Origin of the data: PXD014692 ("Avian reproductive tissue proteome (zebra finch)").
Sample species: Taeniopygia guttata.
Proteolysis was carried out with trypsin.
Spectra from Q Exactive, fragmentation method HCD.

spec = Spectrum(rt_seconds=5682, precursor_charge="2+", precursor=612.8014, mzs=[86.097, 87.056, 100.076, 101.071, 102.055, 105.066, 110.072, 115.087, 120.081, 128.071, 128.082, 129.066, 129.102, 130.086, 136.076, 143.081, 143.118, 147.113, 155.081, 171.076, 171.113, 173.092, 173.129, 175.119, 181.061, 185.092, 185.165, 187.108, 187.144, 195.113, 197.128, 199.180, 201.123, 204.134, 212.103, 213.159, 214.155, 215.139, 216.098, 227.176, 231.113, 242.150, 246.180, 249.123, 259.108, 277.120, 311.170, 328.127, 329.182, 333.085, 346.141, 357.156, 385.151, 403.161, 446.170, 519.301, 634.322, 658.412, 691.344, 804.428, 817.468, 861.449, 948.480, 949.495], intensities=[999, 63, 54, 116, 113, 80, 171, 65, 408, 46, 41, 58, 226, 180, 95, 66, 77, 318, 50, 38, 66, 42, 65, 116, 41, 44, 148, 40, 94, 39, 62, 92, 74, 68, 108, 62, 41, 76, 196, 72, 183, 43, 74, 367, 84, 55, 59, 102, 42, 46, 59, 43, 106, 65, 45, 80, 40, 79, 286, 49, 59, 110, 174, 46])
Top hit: EFSGLGDC(cam)LVK - 50% or EFSGLGDC(cam)IVK - 50%
The I/L forms fit the peaks equally well.
Observed mass: 1223.588 Da
Fragment annotation (best match): imm L/I 86.097, a(1) 102.055, imm F 120.081, y(1)-H2O 129.102, y(1)-NH3 130.086, internal GL-CO 143.118, y(1) 147.113, internal GL 171.113, internal LV-CO 185.165, internal LV 213.159, y(2) 246.180, a(2) 249.123, b(2)-H2O 259.108, b(2) 277.120, internal GDC(cam) 333.085, b(3)-H2O 346.141, b(4)-H2O 403.161, internal LGDC(cam) 446.170, y(4) 519.301, y(5) 634.322, y(6) 691.344, y(7) 804.428, y(8) 861.449, y(9) 948.480